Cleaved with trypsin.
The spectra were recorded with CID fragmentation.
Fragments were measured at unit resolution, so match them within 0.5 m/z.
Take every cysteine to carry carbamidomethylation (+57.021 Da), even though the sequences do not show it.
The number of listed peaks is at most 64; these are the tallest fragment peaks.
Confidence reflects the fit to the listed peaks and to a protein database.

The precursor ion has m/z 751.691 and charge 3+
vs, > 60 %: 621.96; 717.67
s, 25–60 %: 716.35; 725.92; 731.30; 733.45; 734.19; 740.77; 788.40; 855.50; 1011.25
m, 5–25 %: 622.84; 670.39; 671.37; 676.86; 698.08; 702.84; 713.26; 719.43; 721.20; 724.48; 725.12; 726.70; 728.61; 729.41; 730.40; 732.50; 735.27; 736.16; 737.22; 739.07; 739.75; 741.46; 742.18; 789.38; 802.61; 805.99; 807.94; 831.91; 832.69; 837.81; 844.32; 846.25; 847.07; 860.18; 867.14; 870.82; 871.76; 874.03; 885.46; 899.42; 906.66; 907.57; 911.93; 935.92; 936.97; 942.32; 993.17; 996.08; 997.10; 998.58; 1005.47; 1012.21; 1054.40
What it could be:
- EEEFDFDVPEDLGPLQFVK, probable, 90%
Modifications: none | Chemical formula: C104H149N21O35 | Monoisotopic mass: 2252.0525 Da | Explained intensity: 26% | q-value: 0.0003
Matched peaks:
| m/z | ion |
|---|---|
| 621.96 | y11++ |
| 731.30 | y6 |
| 1011.25 | b8 |
| 733.45 | b12++ |
| 788.40 | y7 |
| 1012.21 | b8 M+1 |
| 732.50 | y6 M+1 |
| 789.38 | y7 M+1 |
| 676.86 | b11++ |
| 802.61 | y14++ |